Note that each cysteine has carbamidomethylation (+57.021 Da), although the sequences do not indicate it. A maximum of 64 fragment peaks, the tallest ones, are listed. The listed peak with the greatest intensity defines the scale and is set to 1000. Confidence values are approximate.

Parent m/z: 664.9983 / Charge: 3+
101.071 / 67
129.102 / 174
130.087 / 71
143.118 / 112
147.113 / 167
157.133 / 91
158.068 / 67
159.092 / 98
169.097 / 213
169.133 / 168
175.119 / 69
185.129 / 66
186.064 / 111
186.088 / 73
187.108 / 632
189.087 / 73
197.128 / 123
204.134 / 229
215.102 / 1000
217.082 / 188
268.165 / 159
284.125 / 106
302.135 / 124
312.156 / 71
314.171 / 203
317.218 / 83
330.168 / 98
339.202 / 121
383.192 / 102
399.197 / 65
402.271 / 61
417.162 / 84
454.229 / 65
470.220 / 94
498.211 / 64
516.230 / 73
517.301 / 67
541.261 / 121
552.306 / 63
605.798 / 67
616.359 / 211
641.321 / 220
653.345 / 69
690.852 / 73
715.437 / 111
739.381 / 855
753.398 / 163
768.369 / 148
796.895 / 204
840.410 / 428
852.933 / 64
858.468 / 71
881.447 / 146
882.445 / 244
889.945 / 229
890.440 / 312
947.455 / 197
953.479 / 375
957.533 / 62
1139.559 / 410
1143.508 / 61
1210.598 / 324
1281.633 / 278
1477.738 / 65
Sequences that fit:
- VDVSDPVAAWAEHNANLGK (confidence 0.99)
Elemental formula: C87H133N25O29
Matched intensity: 75%
Bond coverage: 15 of 18
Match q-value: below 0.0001
Identified fragments:
101.071 / 67 [unknown]
129.102 / 174 [y1-H2O]
130.087 / 71 [y1-NH3]
143.118 / 112 [unknown]
147.113 / 167 [y1]
157.133 / 91 [unknown]
158.068 / 67 [unknown]
159.092 / 98 [imm W]
169.097 / 213 [unknown]
169.133 / 168 [int(PV-CO)]
175.119 / 69 [unknown]
185.129 / 66 [unknown]
186.064 / 111 [unknown]
186.088 / 73 [int(NA)]
187.108 / 632 [a2]
189.087 / 73 [unknown]
197.128 / 123 [int(PV)]
204.134 / 229 [y2]
215.102 / 1000 [b2]
217.082 / 188 [unknown]
268.165 / 159 [int(PVA)]
284.125 / 106 [int(DVS-H2O)]
302.135 / 124 [int(DVS)]
312.156 / 71 [int(DPV)]
314.171 / 203 [b3]
317.218 / 83 [y3]
330.168 / 98 [unknown]
339.202 / 121 [int(PVAA)]
383.192 / 102 [b4-H2O]
399.197 / 65 [unknown]
402.271 / 61 [unknown]
417.162 / 84 [int(DVSD)]
454.229 / 65 [unknown]
470.220 / 94 [unknown]
498.211 / 64 [unknown]
516.230 / 73 [b5]
517.301 / 67 [unknown]
541.261 / 121 [unknown]
552.306 / 63 [unknown]
605.798 / 67 [y11 2+]
616.359 / 211 [unknown]
641.321 / 220 [y12 2+]
653.345 / 69 [unknown]
690.852 / 73 [y13 2+]
715.437 / 111 [unknown]
739.381 / 855 [y14 2+]
753.398 / 163 [y7]
768.369 / 148 [unknown]
796.895 / 204 [y15 2+]
840.410 / 428 [y16 2+]
852.933 / 64 [unknown]
858.468 / 71 [unknown]
881.447 / 146 [unknown]
882.445 / 244 [y8]
889.945 / 229 [y17 2+]
890.440 / 312 [y17 2+ isotope]
947.455 / 197 [y18 2+]
953.479 / 375 [y9]
957.533 / 62 [unknown]
1139.559 / 410 [y10]
1143.508 / 61 [unknown]
1210.598 / 324 [y11]
1281.633 / 278 [y12]
1477.738 / 65 [unknown]

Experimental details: Proteins were digested with trypsin. Setup: Orbitrap Exploris 480, HCD.